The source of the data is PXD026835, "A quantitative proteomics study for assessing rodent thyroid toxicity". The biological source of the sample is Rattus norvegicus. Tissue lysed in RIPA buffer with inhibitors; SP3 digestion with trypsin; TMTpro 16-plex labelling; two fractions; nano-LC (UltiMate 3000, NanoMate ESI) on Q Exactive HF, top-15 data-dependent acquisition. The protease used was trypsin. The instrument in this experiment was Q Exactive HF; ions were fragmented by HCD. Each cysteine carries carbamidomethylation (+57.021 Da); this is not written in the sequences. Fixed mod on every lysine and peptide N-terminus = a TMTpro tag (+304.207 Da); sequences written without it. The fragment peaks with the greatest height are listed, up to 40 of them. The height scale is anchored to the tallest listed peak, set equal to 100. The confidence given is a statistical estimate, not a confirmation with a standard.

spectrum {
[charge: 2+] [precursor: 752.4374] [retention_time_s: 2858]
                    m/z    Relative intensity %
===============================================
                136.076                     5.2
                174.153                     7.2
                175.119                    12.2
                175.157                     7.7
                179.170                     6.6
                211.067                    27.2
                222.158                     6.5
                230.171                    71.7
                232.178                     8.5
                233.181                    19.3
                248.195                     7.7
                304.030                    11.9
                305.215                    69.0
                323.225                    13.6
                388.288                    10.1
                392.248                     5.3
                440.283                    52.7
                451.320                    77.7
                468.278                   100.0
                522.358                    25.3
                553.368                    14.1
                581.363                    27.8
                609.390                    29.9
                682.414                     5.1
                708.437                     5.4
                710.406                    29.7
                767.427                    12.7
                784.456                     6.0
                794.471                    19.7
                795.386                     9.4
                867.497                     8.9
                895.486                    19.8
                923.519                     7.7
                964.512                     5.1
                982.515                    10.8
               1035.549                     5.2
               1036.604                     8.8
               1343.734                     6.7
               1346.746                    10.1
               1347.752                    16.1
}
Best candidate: YIEGQSAK (99%)
Modifications: only the fixed ones; Molecular formula: C55[13C]14H112N12[15N]4O20; Theoretical neutral mass: 1502.8590 Da; Error: +0.8 ppm; Share of listed intensity explained: 65%; Cleavages seen: 7 of 7; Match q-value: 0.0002; Observed mass: 1502.860 Da
Fragment matches: 451.320 y1, 522.358 y2, 609.390 y3, 794.471 y5, 923.519 y6, 1036.604 y7, 468.278 b1, 581.363 b2, 710.406 b3, 767.427 b4, 895.486 b5, 982.515 b6, 964.512 b6-18, 1035.549 b7-18, 440.283 a1, 553.368 a2, 682.414 a3, 136.076 imm(Y), 305.215 intact tag